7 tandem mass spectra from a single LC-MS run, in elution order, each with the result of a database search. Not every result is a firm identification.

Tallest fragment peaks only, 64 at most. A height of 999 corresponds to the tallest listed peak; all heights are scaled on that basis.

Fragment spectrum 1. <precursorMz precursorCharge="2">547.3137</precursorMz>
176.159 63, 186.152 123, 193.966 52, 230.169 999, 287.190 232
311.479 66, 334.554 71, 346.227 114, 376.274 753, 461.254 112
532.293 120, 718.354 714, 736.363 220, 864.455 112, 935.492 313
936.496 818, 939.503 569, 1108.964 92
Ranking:
* [TMT6plex]-GSSAADK[TMT6plex] 0.55
Peaks accounted for: tag ion at 230.169; b1 at 287.190; a2 at 346.227; y1 at 376.274; b3 at 461.254; b4 at 532.293; b6 at 718.354

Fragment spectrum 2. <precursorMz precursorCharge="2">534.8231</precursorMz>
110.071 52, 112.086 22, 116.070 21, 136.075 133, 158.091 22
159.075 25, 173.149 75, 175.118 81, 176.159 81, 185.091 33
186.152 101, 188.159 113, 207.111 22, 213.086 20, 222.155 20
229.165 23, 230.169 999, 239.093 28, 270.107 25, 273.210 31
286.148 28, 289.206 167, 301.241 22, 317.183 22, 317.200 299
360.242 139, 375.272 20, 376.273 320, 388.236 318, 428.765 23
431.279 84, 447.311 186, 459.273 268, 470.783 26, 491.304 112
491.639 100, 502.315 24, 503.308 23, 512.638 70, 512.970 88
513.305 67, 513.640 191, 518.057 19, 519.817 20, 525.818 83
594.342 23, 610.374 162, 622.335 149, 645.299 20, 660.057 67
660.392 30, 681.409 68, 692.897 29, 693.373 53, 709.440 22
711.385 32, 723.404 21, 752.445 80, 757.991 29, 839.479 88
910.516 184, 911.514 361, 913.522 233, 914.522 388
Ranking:
* [TMT6plex]-SAAPAVPAR 0.40
Peaks accounted for: imm. R-17 at 112.086; y1-17 at 158.091; y1 at 175.118; tag ion at 230.169; a1 at 289.206; b1 at 317.200; a2 at 360.242; b2 at 388.236; a3 at 431.279; b3 at 459.273; y5 at 513.305; precursor-18^2+ at 525.818; y6 at 610.374; y7 at 681.409; y8 at 752.445

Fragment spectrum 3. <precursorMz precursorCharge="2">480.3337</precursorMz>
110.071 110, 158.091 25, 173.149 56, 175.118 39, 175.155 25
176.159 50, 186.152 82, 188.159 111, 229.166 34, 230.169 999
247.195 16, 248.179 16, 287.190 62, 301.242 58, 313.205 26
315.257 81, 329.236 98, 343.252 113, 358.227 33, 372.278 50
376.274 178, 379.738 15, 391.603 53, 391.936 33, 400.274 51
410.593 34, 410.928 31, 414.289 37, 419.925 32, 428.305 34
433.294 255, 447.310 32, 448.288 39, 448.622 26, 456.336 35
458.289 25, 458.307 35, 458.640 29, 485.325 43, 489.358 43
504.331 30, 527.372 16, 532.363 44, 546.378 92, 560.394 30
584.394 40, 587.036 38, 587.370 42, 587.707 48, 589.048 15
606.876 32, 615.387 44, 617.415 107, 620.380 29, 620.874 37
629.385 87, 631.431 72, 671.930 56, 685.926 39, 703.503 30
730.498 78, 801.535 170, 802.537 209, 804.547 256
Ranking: none found

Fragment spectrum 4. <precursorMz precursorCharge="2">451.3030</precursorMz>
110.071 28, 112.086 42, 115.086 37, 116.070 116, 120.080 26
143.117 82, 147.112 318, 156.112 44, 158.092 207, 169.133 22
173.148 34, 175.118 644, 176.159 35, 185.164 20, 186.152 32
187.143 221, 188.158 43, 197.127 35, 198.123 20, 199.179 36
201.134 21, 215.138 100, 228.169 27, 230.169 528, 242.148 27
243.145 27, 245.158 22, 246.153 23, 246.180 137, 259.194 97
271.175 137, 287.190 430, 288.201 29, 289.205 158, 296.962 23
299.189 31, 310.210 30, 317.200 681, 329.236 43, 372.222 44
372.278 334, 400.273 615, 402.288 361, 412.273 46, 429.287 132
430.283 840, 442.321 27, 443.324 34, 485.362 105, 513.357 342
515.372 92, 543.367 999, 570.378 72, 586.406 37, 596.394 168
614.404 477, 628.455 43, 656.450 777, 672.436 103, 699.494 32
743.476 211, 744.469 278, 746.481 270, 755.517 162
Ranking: no reliable match

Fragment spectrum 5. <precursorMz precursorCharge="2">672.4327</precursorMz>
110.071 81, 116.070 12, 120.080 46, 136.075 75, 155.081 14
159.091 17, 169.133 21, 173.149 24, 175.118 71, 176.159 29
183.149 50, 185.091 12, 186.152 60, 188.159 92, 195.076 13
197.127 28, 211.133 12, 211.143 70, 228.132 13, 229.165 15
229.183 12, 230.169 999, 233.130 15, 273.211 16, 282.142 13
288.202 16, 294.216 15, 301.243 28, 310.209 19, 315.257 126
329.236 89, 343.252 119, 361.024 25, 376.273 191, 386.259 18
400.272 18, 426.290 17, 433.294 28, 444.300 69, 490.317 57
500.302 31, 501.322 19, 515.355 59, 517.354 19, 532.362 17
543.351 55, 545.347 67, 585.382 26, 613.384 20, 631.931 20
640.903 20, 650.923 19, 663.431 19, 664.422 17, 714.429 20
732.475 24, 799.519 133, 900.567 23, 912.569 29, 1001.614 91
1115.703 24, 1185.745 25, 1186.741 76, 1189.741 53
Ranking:
* [TMT6plex]-ITTPLVNK[TMT6plex] 0.70
Peaks accounted for: tag ion at 230.169; internal PLV at 310.209; a1 at 315.257; b1 at 343.252; y1 at 376.273; b2-18 at 426.290; b2 at 444.300; y2 at 490.317; a3 at 517.354; b3 at 545.347; precursor-18^2+ at 663.431; y5 at 799.519; y6 at 900.567; y7 at 1001.614
Looks chimeric with: [TMT6plex]-VGNLTVVGK[TMT6plex] [z=2] - b2 at 386.259; y2 at 433.294; b3 at 500.302; y3 at 532.362; b4 at 613.384; b5 at 714.429; y5 at 732.475; b7 at 912.569

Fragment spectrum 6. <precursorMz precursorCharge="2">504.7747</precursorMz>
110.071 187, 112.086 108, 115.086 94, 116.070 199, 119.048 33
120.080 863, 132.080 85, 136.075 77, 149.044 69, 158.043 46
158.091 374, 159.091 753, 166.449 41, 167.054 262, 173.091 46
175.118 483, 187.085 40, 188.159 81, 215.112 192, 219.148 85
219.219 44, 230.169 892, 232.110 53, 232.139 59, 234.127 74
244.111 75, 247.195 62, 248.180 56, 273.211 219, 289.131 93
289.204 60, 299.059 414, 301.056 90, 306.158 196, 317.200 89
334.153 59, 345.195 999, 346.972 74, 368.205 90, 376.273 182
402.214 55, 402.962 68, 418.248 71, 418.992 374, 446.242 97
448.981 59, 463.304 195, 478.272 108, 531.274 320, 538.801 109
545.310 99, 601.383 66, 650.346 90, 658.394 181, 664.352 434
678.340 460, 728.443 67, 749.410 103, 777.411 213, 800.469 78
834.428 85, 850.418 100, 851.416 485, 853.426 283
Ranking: no peptide assigned

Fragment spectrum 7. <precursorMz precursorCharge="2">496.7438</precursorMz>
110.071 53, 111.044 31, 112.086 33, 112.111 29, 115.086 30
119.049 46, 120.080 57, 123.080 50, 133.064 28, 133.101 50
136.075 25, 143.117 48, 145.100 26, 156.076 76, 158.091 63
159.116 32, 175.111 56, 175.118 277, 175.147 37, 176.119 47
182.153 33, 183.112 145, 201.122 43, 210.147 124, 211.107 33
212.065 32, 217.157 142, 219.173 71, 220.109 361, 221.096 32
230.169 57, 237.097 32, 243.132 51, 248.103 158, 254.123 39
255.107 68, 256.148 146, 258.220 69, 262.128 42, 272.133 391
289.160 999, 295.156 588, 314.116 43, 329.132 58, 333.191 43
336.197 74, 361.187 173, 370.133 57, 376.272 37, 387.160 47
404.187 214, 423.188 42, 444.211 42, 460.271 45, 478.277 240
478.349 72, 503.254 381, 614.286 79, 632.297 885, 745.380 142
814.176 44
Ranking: unknown

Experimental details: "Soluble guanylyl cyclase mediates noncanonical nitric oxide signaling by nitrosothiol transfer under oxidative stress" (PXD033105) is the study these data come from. Organisms in this study: Mus musculus and Rattus norvegicus. Cleavage enzyme: trypsin. The peptides were measured on Q Exactive HF.